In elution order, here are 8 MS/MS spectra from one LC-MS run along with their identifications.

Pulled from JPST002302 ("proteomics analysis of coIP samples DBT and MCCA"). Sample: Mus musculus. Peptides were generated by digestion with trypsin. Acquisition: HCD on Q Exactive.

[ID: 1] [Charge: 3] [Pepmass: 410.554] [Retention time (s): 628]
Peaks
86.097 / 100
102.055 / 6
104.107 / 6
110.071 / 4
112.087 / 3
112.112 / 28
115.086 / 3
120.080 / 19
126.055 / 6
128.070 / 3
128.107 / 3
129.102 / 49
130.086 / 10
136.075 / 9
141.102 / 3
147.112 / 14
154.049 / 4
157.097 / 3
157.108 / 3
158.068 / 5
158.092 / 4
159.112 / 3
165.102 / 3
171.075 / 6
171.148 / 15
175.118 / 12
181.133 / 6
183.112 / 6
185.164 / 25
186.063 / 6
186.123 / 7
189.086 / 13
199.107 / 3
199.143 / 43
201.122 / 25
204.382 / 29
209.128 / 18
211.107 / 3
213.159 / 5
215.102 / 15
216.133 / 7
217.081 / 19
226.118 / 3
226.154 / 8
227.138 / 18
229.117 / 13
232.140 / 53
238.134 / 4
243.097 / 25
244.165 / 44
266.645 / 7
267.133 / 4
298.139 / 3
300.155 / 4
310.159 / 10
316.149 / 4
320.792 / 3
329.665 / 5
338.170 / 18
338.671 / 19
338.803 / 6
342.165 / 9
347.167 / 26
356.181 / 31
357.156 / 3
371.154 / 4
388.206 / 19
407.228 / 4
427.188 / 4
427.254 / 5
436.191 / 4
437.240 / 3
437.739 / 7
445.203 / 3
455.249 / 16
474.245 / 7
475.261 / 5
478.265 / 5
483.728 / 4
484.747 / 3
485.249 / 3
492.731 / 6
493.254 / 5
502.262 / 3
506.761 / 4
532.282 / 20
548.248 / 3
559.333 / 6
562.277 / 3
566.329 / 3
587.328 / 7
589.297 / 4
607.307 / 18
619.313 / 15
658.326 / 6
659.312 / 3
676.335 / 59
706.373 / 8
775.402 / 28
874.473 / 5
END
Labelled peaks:
- y(1)+ +R, 175.118
- y(2)+ +G, 232.140
- y(3)+ +D, 347.167
- y(4)+ +K, 475.261
- y(4)++, 238.134
- y(5)+ +G, 532.282
- y(5)++, 266.645
- y(6)+ +S, 619.313
- y(6)++, 310.159
- y(7)+ +G, 676.335
- y(7)++, 338.671
- y(8)+ +V, 775.402
- y(8)++, 388.206
- y(9)+ +V, 874.473
- y(9)++, 437.739
- y(10)++ +E, 502.262
- b(2)+ +(+26)-LS, 227.138
- b(3)+ +E, 356.181
- b(4)+ +V, 455.249
- y(1)-H2O+, 157.108
- y(1)-NH3+, 158.092
- y(7)-H2O+, 658.326
- y(7)-NH3+, 659.312
- y(7)-H2O++, 329.665
- y(10)-H2O++, 493.254
- b(2)-H2O+, 209.128
- b(3)-H2O+, 338.170
- b(4)-H2O+, 437.240
- a(1)+, 112.112
- a(2)+, 199.143
- a(4)+, 427.254
- int. VG-CO, 129.102
- int. VG, 157.097
- int. GK, 186.123
- int. SE-CO, 189.086
- int. EV-CO, 201.122
- int. EV-H2O, 211.107
- int. SE, 217.081
- int. EV, 229.117
- int. SEV-H2O, 298.139
- int. SEV, 316.149
- imm(L/I), 86.097
- imm(E), 102.055
- imm(R-NH3), 112.087
Match: (+26)-LSEVVGSGKDGR
Conf.: 0.85
Modifications: an acetaldehyde adduct on the N-terminus
Backbone bonds with an ion: 10 of 11
Organism: Mus musculus

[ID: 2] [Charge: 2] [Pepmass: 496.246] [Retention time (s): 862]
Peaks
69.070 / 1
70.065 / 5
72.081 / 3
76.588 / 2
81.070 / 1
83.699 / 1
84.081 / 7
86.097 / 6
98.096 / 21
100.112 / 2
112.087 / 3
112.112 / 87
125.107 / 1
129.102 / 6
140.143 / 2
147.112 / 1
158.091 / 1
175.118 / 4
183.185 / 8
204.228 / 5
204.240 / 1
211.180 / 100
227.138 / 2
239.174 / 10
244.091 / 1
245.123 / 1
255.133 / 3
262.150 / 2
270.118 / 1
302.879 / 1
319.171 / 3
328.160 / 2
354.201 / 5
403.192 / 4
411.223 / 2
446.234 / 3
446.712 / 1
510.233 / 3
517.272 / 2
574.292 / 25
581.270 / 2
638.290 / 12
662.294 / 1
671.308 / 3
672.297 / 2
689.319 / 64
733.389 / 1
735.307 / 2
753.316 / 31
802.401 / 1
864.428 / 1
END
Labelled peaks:
- y(1)+ +R, 175.118
- y(2)+ +S, 262.150
- y(4)+ +TM(ox), 510.233
- y(5)+ +A, 581.270
- y(6)+ +G, 638.290
- y(7)+ +D, 753.316
- b(2)+ +(+26)-VI, 239.174
- b(3)+ +D, 354.201
- b(4)+ +G, 411.223
- y(1)-NH3+, 158.091
- y(2)-NH3+, 245.123
- y(4)-CH4SO+, 446.234
- y(5)-CH4SO+, 517.272
- y(6)-CH4SO+, 574.292
- y(7)-CH4SO+, 689.319
- y(7)-H2O+, 735.307
- y(8)-CH4SO+, 802.401
- a(1)+, 98.096
- a(2)+, 211.180
- int. DGA, 244.091
- imm(V), 72.081
- imm(L/I), 86.097
- imm(R-NH3), 112.087
Match: (+26)-VIDGATM(ox)SR
Conf.: 0.85
Modifications: an acetaldehyde adduct on the N-terminus and oxidation on M7
Backbone bonds with an ion: 6 of 8
Organism: Mus musculus

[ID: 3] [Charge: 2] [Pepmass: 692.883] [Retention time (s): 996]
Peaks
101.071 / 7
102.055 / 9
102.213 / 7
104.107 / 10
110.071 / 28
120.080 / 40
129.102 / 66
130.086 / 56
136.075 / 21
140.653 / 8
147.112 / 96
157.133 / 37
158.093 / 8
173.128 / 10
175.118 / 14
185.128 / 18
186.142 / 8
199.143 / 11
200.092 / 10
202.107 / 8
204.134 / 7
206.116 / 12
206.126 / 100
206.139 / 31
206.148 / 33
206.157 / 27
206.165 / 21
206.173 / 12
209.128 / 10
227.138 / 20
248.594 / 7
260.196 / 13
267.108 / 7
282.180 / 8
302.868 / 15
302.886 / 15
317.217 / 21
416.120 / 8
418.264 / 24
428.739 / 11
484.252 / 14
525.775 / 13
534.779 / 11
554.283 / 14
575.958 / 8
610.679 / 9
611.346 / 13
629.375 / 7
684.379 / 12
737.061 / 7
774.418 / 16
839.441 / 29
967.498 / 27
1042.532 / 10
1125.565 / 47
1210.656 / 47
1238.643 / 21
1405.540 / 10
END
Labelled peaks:
- y(1)+ +K, 147.112
- y(2)+ +I, 260.196
- y(3)+ +G, 317.217
- y(4)+ +T, 418.264
- y(7)+ +PMQ, 774.418
- b(2)+ +(+26)-IS, 227.138
- b(5)+ +VRE, 611.346
- b(7)+ +PM, 839.441
- b(8)+ +Q, 967.498
- b(8)++, 484.252
- b(9)++ +T, 534.779
- b(10)+ +G, 1125.565
- b(11)+ +I, 1238.643
- y(1)-H2O+, 129.102
- y(1)-NH3+, 130.086
- y(9)-NH3+, 1042.532
- b(2)-H2O+, 209.128
- b(9)-H2O++, 525.775
- b(10)-H2O++, 554.283
- a(2)+, 199.143
- a(11)+, 1210.656
- imm(Q), 101.071
- imm(E), 102.055
Match: (+26)-ISVREPMQTGIK
Conf.: 0.85
Modifications: an acetaldehyde adduct on the N-terminus
Backbone bonds with an ion: 7 of 11
Organism: Mus musculus

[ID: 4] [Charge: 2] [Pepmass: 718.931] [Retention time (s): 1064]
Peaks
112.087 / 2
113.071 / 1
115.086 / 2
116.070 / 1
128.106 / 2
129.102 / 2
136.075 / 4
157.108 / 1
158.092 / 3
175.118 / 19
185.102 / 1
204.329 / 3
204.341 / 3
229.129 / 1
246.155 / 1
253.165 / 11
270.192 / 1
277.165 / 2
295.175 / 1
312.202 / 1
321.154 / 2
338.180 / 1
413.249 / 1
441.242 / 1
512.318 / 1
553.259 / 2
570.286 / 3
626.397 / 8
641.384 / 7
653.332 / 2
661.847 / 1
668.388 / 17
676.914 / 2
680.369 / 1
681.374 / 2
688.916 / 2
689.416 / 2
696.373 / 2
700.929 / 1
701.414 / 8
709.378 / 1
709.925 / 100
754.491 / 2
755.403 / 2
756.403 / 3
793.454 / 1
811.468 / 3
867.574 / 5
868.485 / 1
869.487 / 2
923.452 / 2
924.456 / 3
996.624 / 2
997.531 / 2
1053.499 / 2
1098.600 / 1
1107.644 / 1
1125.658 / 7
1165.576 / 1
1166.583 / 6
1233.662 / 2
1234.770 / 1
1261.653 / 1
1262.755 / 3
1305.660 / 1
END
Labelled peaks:
- y(1)+ +R, 175.118
- y(2)+ +A, 246.155
- y(6)+, 626.397
- y(7)+ +K, 754.491
- y(8)+ +L, 867.574
- y(9)+ +E, 996.624
- y(10)+ +E, 1125.658
- y(11)++ +R, 641.384
- b(2)+ +(ac)-LR, 312.202
- b(3)+ +E, 441.242
- b(4)+ +E, 570.286
- b(6)+ +LK, 811.468
- y(1)-H2O+, 157.108
- y(1)-NH3+, 158.092
- y(2)-NH3+, 229.129
- y(5)-NH3+, 512.318
- y(10)-H2O+, 1107.644
- b(2)-NH3+, 295.175
- b(4)-NH3+, 553.259
- b(6)-H2O+, 793.454
- a(1)+, 128.106
- a(3)+, 413.249
- precursor-H2O++, 709.925
- imm(R-NH3), 112.087
Match: (ac)-LREELKPVALAR
Conf.: 0.90
Modifications: acetylation on the N-terminus
Elemental formula: C64H113N19O18
Backbone bonds with an ion: 8 of 11
Organism: Mus musculus

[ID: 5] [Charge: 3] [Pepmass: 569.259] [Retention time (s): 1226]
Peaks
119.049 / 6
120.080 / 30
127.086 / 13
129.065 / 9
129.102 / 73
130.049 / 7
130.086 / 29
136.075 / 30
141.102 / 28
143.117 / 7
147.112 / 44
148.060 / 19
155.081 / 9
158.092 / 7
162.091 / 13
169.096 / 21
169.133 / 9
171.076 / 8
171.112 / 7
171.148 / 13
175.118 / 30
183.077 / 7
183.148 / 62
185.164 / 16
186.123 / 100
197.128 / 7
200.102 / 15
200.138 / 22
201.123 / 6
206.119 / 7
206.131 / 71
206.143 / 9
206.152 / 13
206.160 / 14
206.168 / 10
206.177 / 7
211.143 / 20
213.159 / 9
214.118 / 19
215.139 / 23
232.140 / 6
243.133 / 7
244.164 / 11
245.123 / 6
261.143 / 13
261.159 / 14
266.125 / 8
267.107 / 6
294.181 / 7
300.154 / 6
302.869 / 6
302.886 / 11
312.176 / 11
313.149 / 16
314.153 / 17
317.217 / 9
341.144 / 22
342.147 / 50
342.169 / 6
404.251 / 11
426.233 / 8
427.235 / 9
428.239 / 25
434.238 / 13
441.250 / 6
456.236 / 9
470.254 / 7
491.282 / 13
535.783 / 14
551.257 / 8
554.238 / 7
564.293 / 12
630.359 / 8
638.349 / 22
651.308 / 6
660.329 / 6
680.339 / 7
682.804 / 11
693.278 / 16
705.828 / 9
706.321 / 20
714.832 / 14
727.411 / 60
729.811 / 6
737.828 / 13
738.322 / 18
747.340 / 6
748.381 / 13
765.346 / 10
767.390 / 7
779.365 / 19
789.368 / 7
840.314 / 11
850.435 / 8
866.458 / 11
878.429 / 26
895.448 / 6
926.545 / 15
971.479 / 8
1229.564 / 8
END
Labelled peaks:
- y(1)+ +K, 147.112
- y(3)+ +GL, 317.217
- y(4)+ +S, 404.251
- y(5)+ +S, 491.282
- y(6)+ +F, 638.349
- y(7)+ +E, 767.390
- y(8)+ +V, 866.458
- y(12)++, 682.804
- b(2)+ +NV, 214.118
- b(6)+, 693.278
- b(7)+ +M(ox), 840.314
- y(1)-H2O+, 129.102
- y(1)-NH3+, 130.086
- y(11)-CH4SO+, 1229.564
- y(13)-H2O++, 737.828
- y(13)-NH3++, 738.322
- a(2)+, 186.123
- imm(F), 120.080
Match: NVQAEEM(ox)VEFSSGLK with a sodium ion in place of a proton (+21.982 Da) (unlocalised)
Conf.: 0.90
Organism: Mus musculus

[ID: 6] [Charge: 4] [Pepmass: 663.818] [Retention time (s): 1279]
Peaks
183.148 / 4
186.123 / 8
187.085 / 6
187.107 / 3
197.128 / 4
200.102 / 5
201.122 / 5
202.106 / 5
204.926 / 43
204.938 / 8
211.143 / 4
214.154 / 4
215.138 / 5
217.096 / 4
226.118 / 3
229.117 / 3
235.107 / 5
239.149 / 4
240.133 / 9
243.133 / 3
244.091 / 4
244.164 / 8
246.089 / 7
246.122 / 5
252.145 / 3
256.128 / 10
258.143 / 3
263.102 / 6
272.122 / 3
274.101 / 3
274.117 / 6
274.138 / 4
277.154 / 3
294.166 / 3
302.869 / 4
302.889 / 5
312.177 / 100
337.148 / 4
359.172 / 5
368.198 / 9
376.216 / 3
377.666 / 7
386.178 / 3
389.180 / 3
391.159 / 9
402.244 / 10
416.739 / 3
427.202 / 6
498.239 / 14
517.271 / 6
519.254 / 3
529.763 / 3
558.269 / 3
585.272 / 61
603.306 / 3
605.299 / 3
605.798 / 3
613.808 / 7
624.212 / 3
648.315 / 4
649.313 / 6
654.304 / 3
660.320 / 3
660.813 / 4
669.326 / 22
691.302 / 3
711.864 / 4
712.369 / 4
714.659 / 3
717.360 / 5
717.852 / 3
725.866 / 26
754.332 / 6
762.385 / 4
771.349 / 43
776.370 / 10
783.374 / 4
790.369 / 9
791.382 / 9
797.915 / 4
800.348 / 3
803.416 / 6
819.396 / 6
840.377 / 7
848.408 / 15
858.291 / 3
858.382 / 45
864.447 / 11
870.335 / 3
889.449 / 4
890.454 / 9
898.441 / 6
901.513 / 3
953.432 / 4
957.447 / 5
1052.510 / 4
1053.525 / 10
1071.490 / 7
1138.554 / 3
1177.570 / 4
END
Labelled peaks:
- y(2)+ +HR, 312.177
- y(3)+ +D, 427.202
- y(4)+ +A, 498.239
- y(5)+ +S, 585.272
- y(6)+ +W, 771.349
- y(6)++, 386.178
- y(7)+ +S, 858.382
- y(8)+ +V, 957.447
- y(9)+ +N, 1071.490
- b(2)+ +FD, 263.102
- b(3)+ +Q, 391.159
- b(4)+ +K, 519.254
- b(6)+ +GD, 691.302
- b(7)+ +V, 790.369
- b(8)+ +Y, 953.432
- b(9)+ +K(cam), 1138.554
- b(10)++ +A, 605.299
- b(11)++ +Q, 669.326
- b(12)++ +I, 725.866
- b(13)++ +M, 791.382
- b(14)++ +N, 848.408
- y(2)-H2O+, 294.166
- y(6)-NH3++, 377.666
- y(7)-H2O+, 840.377
- b(5)-H2O+, 558.269
- b(6)-H2O++, 337.148
- b(11)-H2O++, 660.320
- b(11)-NH3++, 660.813
- b(12)-NH3++, 717.360
- a(2)+, 235.107
- int. KG, 186.123
- int. VS, 187.107
- int. AQ, 200.102
- int. DQ, 244.091
- int. MN, 246.089
- int. SW-CO, 246.122
- int. GDV, 272.122
- int. SAD, 274.101
- int. SW, 274.117
- int. IMN, 359.172
- b(10)++ iso1, 605.798
Match: FDQKGDVYK(cam)AQIMNVSWSADHR
Conf.: 0.90
Modifications: carbamidomethylation on K9
Elemental formula: C116H174N34O36S
Backbone bonds with an ion: 18 of 21
Organism: Mus musculus

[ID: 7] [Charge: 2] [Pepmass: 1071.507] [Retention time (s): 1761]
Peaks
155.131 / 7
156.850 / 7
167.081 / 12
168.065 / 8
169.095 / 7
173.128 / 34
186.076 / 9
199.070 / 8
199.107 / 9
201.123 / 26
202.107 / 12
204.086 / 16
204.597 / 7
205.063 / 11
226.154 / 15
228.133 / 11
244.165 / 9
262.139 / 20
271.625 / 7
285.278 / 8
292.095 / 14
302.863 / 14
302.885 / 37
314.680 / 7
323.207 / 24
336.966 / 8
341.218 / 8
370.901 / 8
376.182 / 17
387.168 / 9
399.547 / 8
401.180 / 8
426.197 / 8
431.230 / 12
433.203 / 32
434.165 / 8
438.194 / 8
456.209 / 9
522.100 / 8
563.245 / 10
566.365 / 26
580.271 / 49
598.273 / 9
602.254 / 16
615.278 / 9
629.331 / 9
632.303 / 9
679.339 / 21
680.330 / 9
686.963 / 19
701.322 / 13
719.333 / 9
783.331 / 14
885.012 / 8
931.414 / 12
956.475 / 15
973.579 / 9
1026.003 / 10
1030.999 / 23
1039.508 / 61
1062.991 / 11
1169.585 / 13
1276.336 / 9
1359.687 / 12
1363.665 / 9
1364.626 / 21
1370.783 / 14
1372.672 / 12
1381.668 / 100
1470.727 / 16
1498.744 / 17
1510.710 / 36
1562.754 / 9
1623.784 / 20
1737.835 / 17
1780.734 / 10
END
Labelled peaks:
- y(2)+ +DK, 262.139
- y(3)+ +N, 376.182
- y(4)+ +G, 433.203
- y(5)+ +F, 580.271
- y(6)+ +V, 679.339
- y(13)+, 1359.687
- y(14)+ +E(na), 1510.710
- y(15)+ +L, 1623.784
- y(16)+ +N, 1737.835
- b(2)+ +GM(ox), 205.063
- b(3)+ +S, 292.095
- b(6)+ +LNL, 632.303
- b(7)+ +E(na), 783.331
- b(15)+, 1562.754
- y(5)-NH3+, 563.245
- b(4)-H2O+, 387.168
- b(6)-NH3+, 615.278
- b(7)-CH4SO+, 719.333
- b(9)-CH4SO+, 931.414
- b(15)-CH4SO+, 1498.744
- precursor-CH4SO++, 1039.508
- precursor-NH3++, 1062.991
- int. LNL, 341.218
- int. PDNV, 426.197
- int. FGND, 434.165
Match: GM(ox)SLNLEPDNVGVVVFGNDK with a sodium ion in place of a proton (+21.982 Da) (unlocalised)
Conf.: 0.90
Organism: Mus musculus

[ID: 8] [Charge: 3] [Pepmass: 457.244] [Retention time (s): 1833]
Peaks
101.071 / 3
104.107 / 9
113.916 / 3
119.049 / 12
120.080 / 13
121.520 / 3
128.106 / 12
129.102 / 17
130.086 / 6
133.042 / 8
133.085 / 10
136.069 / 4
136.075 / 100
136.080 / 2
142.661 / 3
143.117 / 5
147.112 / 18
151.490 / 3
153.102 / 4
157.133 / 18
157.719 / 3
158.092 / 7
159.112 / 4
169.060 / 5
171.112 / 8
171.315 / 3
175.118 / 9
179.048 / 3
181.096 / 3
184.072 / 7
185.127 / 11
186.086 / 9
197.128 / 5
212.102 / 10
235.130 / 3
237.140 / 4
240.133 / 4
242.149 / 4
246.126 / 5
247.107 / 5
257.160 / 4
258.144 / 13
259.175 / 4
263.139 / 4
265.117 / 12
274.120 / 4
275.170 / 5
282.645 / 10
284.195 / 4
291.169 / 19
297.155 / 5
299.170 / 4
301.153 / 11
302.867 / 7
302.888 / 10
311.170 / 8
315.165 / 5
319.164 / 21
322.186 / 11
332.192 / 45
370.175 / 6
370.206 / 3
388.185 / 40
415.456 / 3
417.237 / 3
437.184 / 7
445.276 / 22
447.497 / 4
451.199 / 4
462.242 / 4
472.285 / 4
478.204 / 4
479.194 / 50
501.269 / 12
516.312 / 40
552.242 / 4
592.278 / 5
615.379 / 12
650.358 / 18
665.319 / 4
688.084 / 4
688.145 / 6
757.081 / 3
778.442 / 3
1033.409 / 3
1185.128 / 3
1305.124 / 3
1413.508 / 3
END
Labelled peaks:
- y(1)+ +K, 147.112
- y(2)+ +Q, 275.170
- y(3)+ +G, 332.192
- y(4)+ +I, 445.276
- y(5)+ +A, 516.312
- y(6)+ +V, 615.379
- y(7)+ +Y, 778.442
- b(2)+ +(ac)-LY, 319.164
- b(3)+ +C(cam), 479.194
- b(4)+ +I, 592.278
- y(1)-H2O+, 129.102
- y(1)-NH3+, 130.086
- y(2)-H2O+, 257.160
- y(2)-NH3+, 258.144
- y(3)-NH3+, 315.165
- b(2)-H2O+, 301.153
- a(1)+, 128.106
- a(2)+, 291.169
- a(3)+, 451.199
- int. VA-CO, 143.117
- int. AI-CO, 157.133
- int. GQ-CO, 158.092
- int. VA, 171.112
- int. AI, 185.127
- int. GQ, 186.086
- int. AIG, 242.149
- int. C(cam)I-CO, 246.126
- int. YV, 263.139
- int. C(cam)I, 274.120
- int. VAI, 284.195
- int. IGQ, 299.170
- int. AIGQ, 370.206
- int. YC(cam)I, 437.184
- imm(Q), 101.071
- imm(C(cam)), 133.042
- imm(Y), 136.075
Match: (ac)-LYC(cam)IYVAIGQK
Conf.: 0.85
Modifications: acetylation on the N-terminus and carbamidomethylation on C3
Elemental formula: C64H100N14O17S
Backbone bonds with an ion: 9 of 10
Organism: Mus musculus